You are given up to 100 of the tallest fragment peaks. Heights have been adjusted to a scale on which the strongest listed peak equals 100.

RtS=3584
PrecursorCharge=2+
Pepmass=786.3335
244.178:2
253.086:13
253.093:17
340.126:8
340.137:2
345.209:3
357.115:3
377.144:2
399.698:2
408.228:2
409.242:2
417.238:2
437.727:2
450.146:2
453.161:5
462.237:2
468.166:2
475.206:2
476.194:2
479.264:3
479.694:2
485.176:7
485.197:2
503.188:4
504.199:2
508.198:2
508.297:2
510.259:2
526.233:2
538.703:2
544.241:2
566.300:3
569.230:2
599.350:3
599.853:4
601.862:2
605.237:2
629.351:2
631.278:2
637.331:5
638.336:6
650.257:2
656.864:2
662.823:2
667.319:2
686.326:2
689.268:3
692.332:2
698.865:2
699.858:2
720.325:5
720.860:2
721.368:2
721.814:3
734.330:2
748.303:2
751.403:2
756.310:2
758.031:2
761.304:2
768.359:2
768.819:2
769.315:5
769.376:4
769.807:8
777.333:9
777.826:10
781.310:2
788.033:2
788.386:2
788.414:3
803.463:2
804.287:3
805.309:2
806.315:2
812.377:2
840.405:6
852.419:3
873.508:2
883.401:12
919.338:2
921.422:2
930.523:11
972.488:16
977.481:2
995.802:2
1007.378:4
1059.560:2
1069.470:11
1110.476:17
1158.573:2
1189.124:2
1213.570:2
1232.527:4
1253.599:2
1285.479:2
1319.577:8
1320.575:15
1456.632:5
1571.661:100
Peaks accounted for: y3 (408.228); y4 (479.264); y5 (566.300); y6 (637.331); y7 (768.359); y8 (883.401); y9 (1069.470); y10 (1232.527); y11 (1319.577); y12 (1456.632); b2 (253.093); b3 (340.126); b4 (503.188); b5 (689.268); b6 (804.287); b7^2 (468.166); y4-NH3 (462.237); y9-H2O^2 (526.233); b4-H2O (485.176); precursor-H2O^2 (777.333); precursor-NH3^2 (777.826); precursor (1571.661)
Sequence: DHSYWDMASANFK
Reliability: very strong, 99%
Mods: none
Bonds covered: 10 of 12
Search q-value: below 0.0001
Residues the ladder does not order: N11-K13

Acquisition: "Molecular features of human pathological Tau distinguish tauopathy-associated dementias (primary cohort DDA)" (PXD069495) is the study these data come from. Taxon: Homo sapiens. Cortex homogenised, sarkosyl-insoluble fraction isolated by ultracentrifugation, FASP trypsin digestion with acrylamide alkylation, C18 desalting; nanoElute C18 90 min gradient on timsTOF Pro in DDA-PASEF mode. Conditions of this sample: material: cerebral cortex; clinical group: chronic traumatic encephalopathy; extract: sarkosyl-insoluble fraction. For digestion, trypsin was used. Mass spectrometer used: timsTOF Pro.